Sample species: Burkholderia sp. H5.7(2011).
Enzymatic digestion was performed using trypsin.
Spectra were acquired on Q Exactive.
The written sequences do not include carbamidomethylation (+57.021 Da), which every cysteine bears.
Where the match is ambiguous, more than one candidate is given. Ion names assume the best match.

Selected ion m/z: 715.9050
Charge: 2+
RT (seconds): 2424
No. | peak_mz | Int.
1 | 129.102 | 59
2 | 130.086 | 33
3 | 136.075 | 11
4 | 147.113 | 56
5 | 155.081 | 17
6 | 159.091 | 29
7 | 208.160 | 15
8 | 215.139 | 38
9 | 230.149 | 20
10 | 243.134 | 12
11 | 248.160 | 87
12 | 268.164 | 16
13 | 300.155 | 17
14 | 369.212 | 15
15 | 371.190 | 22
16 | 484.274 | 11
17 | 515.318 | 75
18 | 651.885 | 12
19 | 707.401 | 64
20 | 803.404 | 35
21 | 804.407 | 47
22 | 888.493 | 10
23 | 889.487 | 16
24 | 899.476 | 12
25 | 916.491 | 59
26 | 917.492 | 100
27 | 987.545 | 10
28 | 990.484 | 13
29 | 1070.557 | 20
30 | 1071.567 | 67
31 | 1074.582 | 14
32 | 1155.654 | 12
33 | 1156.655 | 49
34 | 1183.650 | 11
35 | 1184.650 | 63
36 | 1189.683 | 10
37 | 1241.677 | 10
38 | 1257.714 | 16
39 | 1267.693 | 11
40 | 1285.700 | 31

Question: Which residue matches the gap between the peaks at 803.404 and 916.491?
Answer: Measured gap 113.087 versus residue mass 113.084: a match to leucine or isoleucine (L/I).

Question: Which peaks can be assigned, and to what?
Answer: 147.113 [y_1 +K], 248.160 [y_2 +T], 515.318 [y_5 +PGL], 243.134 [b_2 +EI], 803.404 [b_7], 916.491 [b_8 +I], 1070.557 [b_10 +PG], 1183.650 [b_11 +L], 129.102 [y_1-H2O], 130.086 [y_1-NH3], 230.149 [y_2-H2O], 215.139 [a_2], 888.493 [a_8], 1155.654 [a_11], 155.081 [internal PG], 268.164 [internal IPG], 300.155 [internal GEI], 369.212 [internal PGLT]

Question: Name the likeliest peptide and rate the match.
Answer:
1. EIAFRGEIPGLTK: 99%

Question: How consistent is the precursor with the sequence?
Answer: That is an error of +1.8 ppm, since the calculated m/z is 715.9037.

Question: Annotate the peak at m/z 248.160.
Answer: Ion: y_2. m/z: 248.160. Corresponds to the last 2 residues (TK), charge 1+.

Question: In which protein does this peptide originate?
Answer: Small ribosomal subunit protein uS14 (rpsN, A0A095FZ75, Burkholderia cepacia), residues 86 to 98 (other genes whose proteins hold it: 1).